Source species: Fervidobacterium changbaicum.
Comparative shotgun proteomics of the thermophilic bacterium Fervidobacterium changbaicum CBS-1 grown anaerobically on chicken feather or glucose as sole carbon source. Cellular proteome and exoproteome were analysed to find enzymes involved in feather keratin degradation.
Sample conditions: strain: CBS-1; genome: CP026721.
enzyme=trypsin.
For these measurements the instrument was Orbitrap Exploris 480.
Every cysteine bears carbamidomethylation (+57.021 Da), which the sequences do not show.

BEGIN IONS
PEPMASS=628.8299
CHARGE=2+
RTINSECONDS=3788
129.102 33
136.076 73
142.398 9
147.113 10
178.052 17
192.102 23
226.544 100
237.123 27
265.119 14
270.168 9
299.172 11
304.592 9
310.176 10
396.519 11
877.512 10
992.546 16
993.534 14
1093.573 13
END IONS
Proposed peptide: YTDGIANLVYK 0.99
Formula: C58H89N13O18; Calculated monoisotopic mass: 1255.6449 Da; Precursor neutral mass: 1255.645 Da; Order not shown by the fragments: G4-V9
Assigned peaks: Imm-Y 136.076, y1-H2O 129.102, a2 237.123, y9 992.546, b2 265.119, y10 1093.573, internal IAN 299.172, y8 877.512, y2 310.176, y1 147.113